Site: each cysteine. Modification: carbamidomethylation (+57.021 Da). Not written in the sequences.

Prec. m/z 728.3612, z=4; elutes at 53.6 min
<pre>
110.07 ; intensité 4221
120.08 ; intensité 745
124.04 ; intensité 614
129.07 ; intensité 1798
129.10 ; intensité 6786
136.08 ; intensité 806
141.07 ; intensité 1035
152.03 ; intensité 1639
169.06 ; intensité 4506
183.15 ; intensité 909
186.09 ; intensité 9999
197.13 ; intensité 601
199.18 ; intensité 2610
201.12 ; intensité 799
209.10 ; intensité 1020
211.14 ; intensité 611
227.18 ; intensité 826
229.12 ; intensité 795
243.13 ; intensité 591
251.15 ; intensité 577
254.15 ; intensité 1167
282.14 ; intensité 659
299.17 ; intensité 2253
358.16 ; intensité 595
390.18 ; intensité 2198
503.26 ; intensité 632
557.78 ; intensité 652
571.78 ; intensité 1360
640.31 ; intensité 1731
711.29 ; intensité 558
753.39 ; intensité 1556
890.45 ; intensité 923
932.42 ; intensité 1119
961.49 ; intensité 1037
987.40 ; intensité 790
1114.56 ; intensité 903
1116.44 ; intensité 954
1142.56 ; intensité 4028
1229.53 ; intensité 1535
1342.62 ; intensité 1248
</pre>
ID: GQLIEDVEHTFEEIKPLYEHLHAY (90%)
Modifications: none; Theoretical neutral mass: 2909.4236 Da; Precursor error: -2.7 ppm; Cleavages seen: 7 of 23; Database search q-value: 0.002; Taxon: Homo sapiens; Neutral mass: 2909.416 Da; Residues the ladder does not order: G1-Q2, I4-K15, P16-L17, Y18-E19, H22-Y24
Fragment matches:
- imm. H, 110.07
- imm. F, 120.08
- imm. Y, 136.08
- b2-NH3, 169.06
- int. PL-CO, 183.15
- b2, 186.09
- int. LI-CO, 199.18
- int. VE-CO, 201.12
- int. HA, 209.10
- int. PL, 211.14
- int. LI, 227.18
- int. VE, 229.12
- int. IE, 243.13
- int. HL, 251.15
- b3-NH3, 282.14
- b3, 299.17
- int. IED, 358.16
- y3, 390.18
- y4, 503.26
- y9++, 571.78
- y5, 640.31
- int. PLYEHL, 753.39
- y7, 932.42
- y9, 1142.56

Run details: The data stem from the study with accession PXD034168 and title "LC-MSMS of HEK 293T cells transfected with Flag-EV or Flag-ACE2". The biological material was derived from Homo sapiens. Affinity purification–mass spectrometry to identify proteins interacting with the SARS-CoV-2 entry receptor ACE2. HEK293T cells were transfected with Flag-tagged ACE2 or Flag empty vector, lysates were immunoprecipitated with anti-FLAG beads, and the whole gel lane was analysed in two replicates per condition. Sample conditions: strain: HEK293T; material: cell lysate; genotype: Flag-ACE2 overexpression; treatment: bait: Flag-ACE2; extract: anti-FLAG M2 immunoprecipitation, whole gel lane. The protease used was trypsin. How were the spectra acquired? On Q Exactive HF, using HCD.